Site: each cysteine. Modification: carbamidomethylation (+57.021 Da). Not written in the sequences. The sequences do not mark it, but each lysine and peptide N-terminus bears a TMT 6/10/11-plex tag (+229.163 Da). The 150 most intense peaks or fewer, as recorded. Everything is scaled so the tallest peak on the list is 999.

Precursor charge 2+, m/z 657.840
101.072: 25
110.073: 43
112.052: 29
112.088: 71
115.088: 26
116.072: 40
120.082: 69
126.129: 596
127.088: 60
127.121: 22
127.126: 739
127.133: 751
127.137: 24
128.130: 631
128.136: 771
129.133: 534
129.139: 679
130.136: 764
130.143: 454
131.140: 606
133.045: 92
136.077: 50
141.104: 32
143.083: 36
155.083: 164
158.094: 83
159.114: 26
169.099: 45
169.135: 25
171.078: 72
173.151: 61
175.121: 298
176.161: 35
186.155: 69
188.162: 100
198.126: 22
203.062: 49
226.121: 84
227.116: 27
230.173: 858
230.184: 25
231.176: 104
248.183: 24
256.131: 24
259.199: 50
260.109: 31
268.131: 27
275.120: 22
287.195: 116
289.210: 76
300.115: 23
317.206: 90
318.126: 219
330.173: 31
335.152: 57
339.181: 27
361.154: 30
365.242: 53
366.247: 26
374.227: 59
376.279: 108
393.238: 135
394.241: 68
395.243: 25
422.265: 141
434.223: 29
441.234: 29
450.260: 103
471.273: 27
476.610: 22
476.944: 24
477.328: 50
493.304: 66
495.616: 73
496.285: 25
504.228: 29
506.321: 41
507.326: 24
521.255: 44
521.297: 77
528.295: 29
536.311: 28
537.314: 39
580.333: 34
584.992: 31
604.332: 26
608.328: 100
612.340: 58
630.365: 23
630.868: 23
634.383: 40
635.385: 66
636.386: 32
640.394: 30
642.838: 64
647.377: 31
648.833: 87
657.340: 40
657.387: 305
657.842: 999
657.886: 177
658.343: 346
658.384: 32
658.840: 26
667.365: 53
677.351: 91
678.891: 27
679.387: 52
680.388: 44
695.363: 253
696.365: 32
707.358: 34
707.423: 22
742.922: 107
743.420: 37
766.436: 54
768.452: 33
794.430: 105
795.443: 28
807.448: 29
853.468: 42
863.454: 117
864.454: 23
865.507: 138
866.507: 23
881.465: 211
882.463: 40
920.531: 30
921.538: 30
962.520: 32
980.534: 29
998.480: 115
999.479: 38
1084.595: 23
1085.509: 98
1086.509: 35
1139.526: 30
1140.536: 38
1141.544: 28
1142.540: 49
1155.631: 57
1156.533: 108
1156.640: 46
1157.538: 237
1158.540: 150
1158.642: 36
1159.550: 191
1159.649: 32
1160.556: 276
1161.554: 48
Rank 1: SGFSSVSVCR
Posterior probability: 0.90
Molecular formula: C52[13C]4H92N15[15N]O18S | Calculated monoisotopic mass: 1313.6601 Da | Intensity explained: 67% | Order not fixed by the main ion series: none
Peak annotations:
| m/z | ion |
|---|---|
| 112.088 | Imm-R-NH3 |
| 120.082 | Imm-F |
| 126.129 | reporter |
| 127.121 | reporter |
| 127.126 | reporter |
| 127.133 | reporter |
| 127.137 | reporter |
| 128.130 | reporter |
| 128.136 | reporter |
| 129.133 | reporter |
| 129.139 | reporter |
| 130.136 | reporter |
| 130.143 | reporter |
| 131.140 | reporter |
| 133.045 | Imm-C(cam) |
| 158.094 | y1-NH3 |
| 175.121 | y1 |
| 230.173 | intact tag |
| 231.176 | intact tag isotope |
| 289.210 | a1 |
| 317.206 | b1 |
| 318.126 | y2-NH3 |
| 335.152 | y2 |
| 374.227 | b2 |
| 434.223 | y3 |
| 493.304 | a3 |
| 504.228 | y4-NH3 |
| 521.255 | y4 |
| 521.297 | b3 |
| 580.333 | a4 |
| 608.328 | b4 |
| 648.833 | precursor-H2O++ |
| 657.842 | precursor++ |
| 658.343 | precursor++ isotope |
| 658.840 | precursor++ 2nd isotope |
| 667.365 | a5 |
| 677.351 | b5-H2O |
| 695.363 | b5 |
| 696.365 | b5 isotope |
| 707.358 | y6 |
| 766.436 | a6 |
| 794.430 | b6 |
| 853.468 | a7 |
| 863.454 | b7-H2O |
| 864.454 | b7-H2O isotope |
| 881.465 | b7 |
| 882.463 | b7 isotope |
| 962.520 | b8-H2O |
| 980.534 | b8 |
| 998.480 | y9 |
| 999.479 | y9 isotope |

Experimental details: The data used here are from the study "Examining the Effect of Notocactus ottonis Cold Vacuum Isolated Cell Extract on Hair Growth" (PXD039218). Topical application of a cactus (Notocactus ottonis) cell extract, minoxidil (positive control) or vehicle was tested for hair growth in mice. Back skin was sampled at 1, 2 and 3 weeks for TMT-based proteomics. Sample details: organism: Mus musculus; material: skin; treatment: vehicle (propylene glycol, ethanol, water); time: 1 week; fraction: 4. The proteins underwent trypsin digestion. The measurements used Q Exactive as the mass spectrometer and HCD for fragmentation.